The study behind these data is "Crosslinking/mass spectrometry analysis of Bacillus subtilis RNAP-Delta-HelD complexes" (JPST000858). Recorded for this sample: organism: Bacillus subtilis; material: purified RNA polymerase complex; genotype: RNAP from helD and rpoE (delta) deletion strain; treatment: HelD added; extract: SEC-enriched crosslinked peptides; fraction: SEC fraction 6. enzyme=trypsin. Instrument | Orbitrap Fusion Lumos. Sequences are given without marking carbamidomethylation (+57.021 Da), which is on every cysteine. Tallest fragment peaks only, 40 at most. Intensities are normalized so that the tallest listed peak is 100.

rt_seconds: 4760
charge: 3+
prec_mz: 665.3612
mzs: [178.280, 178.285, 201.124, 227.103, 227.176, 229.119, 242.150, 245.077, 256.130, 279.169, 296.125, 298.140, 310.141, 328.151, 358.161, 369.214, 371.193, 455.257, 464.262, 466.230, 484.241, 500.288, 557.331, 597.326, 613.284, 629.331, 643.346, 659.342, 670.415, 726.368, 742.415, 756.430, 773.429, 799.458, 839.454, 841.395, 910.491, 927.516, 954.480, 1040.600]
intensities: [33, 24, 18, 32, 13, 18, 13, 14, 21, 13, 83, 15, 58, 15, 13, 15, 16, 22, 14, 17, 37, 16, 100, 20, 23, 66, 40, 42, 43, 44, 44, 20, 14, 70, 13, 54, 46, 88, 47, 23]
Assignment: IDPSAIDELLQELPEALK (prob. 99%)
Mods: none | Molecular formula: C89H148N20O31 | Mass error: -0.1 ppm | Explained intensity: 61% | Backbone bonds with an ion: 9 of 17 | Order taken from the database: I1-D2, P3-A5, D7-E8, P14-K18
Annotation:
ion	m/z
a2	201.124
int. PE	227.103
int. LL	227.176
b2	229.119
int. LQ	242.150
int. DE	245.077
int. PSA	256.130
y5 2+	279.169
int. PEA	298.140
int. IDE	358.161
int. PSAI	369.214
int. LQE	371.193
y8-H2O 2+	455.257
y8 2+	464.262
b5-H2O	466.230
b5	484.241
y5	557.331
b6	597.326
int. PSAIDE	613.284
y6	670.415
y7	799.458
b8	841.395
y8-NH3	910.491
y8	927.516
b9	954.480
y9	1040.600